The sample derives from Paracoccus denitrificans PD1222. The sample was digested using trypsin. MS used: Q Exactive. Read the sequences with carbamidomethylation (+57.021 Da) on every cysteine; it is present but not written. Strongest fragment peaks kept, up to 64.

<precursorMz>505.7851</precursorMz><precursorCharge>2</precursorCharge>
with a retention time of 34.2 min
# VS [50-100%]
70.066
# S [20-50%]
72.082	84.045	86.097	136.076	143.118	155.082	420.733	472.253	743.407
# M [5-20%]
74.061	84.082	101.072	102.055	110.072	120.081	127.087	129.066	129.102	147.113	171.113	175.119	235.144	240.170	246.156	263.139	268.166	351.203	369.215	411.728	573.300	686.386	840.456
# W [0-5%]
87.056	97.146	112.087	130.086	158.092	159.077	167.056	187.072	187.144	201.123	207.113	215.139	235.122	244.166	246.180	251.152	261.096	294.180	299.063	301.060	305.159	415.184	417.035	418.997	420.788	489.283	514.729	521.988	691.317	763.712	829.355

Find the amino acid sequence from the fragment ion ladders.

Converting the precursor at m/z 505.7851 (2+) to neutral mass gives 1009.556 Da.

Starting from water plus a proton (19.018), the y series reads from the C-terminus:
y1 175.119: +156.101 = R
y2 246.156: +71.037 = A
y4 472.253: +226.097 = a gap consistent with E + P
y5 573.300: +101.047 = T
y6 686.386: +113.086 = L/I
y7 743.407: +57.021 = G
y8 840.456: +97.049 = P
Gap between the last y ion and the whole peptide (MH+): 170.11 = a gap consistent with A + V, or G + L/I

b series (read from the N-terminus; start 1.007, a proton):
b2 171.113: +170.106 = a gap consistent with A + V, or G + L/I
b3 268.166: +97.053 = P

These steps get as far as <gap 170.106>PGLT<gap 226.097>AR, leaving the gaps open. Mass does not tell L from I, so L stands for either.

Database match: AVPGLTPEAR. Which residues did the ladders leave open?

170.106 Da is AV, whose residues add up to 170.106.
226.097 Da is PE, whose residues add up to 226.095.
Calculated mass 1009.556 Da; observed 1009.556 Da.

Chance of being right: 99%
Identified fragments: 175.119 -> y(1); 246.156 -> y(2); 472.253 -> y(4); 573.300 -> y(5); 686.386 -> y(6); 743.407 -> y(7); 840.456 -> y(8); 420.733 -> y(8)^2; 171.113 -> b(2); 268.166 -> b(3); 158.092 -> y(1)-17; 411.728 -> y(8)-18^2; 143.118 -> a(2); 240.170 -> a(3); 127.087 -> internal PG-28; 155.082 -> internal PG; 187.144 -> internal LT-28; 215.139 -> internal LT; 369.215 -> internal PGLT; 70.066 -> imm P; 72.082 -> imm V; 74.061 -> imm T; 84.045 -> imm E-18; 86.097 -> imm L/I; 102.055 -> imm E; 112.087 -> imm R-17